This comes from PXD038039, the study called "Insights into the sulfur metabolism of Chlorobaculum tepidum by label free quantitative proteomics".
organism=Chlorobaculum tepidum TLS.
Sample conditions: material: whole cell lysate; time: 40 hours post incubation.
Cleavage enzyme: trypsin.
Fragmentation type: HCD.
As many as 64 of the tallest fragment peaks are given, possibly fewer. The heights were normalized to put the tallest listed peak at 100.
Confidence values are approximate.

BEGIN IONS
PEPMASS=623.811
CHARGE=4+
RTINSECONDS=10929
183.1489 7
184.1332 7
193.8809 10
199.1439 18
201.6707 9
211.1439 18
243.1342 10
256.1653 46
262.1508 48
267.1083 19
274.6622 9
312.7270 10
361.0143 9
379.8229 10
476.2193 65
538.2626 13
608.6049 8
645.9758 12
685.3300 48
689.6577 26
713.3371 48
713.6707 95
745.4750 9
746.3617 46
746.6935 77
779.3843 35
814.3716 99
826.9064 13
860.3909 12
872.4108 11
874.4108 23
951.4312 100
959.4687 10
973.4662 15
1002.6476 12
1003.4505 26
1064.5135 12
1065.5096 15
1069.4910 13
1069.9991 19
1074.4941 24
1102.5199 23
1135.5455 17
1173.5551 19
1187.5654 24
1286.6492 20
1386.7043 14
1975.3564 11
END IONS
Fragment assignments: 262.15 y2 +SR, 538.26 y4 +FE, 685.33 y5 +F, 814.37 y6 +E, 951.43 y7 +H, 476.22 y7^2, 1064.51 y8 +I, 1135.55 y9 +A, 645.98 y16^3, 689.66 y17^3 +M, 713.34 y18^3 +A, 746.36 y19^3 +V, 779.38 y20^3 +V, 256.17 b3 +GVV, 199.14 internal VV, 243.13 internal LE, 267.11 internal HE, 713.67 y18^3 iso1, 746.69 y19^3 iso1, 1065.51 y8 iso1
Leading candidate: GVVVAMSRDEALEAIHEFFESR [confident, 99%]
Chemical formula: C109H170N30O35S | Monoisotopic mass: 2491.2166 Da | Explained intensity: 68% | Backbone bonds with an ion: 12 of 21 | From protein: Phosphoribosylamine--glycine ligase (purD, Q8KBV8) | Protein positions: 156-177 | Neutral mass: 2491.215 Da | Stretches of unproven order: G1-V2, S7-E13, F19-E20, S21-R22